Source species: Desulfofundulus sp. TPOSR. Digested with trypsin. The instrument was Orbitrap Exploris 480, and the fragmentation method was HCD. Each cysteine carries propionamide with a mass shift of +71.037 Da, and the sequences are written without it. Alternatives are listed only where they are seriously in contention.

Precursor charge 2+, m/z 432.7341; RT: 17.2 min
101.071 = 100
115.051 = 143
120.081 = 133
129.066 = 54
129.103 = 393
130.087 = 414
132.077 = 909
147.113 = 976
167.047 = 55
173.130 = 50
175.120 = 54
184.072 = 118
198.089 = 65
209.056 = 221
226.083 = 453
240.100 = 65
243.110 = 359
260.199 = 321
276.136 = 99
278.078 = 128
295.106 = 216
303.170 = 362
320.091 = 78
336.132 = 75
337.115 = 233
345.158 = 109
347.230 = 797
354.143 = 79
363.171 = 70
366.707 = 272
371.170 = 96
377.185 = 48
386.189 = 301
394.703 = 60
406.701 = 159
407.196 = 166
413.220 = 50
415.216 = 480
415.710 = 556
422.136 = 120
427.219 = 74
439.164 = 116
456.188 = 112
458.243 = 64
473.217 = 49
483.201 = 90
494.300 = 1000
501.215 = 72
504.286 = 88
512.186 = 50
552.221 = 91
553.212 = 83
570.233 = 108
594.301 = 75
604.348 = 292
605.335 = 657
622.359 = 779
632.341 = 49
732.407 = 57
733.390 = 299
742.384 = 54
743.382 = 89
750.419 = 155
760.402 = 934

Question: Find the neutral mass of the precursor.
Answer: 863.454 Da. Working: subtract the proton mass 1.00728 from the m/z, then multiply by 2.

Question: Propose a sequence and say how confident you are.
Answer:
1) NQQFSIK - confident, 99%

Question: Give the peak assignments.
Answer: y1 147.113; y2 260.199; y3 347.230; y4 494.300; y5 622.359; y6 750.419; b2 243.110; b3 371.170; y1-H2O 129.103; y1-NH3 130.087; y5-H2O 604.348; y5-NH3 605.335; y5-NH3++ 303.170; y6-H2O 732.407; y6-NH3 733.390; y6-H2O++ 366.707; b2-NH3 226.083; b3-NH3 354.143; b4-NH3 501.215; internal-QF 276.136; internal-QFS-H2O 345.158; internal-QFS 363.171; Imm-Q 101.071; Imm-F 120.081

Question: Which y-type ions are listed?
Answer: y1, y2, y3, y4, y5 and y6.

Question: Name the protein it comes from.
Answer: ABC transporter substrate-binding protein (GFC01_05365, A0A6N7IQ56, Desulfofundulus thermobenzoicus), residues 387 to 393.

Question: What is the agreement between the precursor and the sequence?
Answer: The error is +4.1 ppm, given a calculated m/z of 432.7323.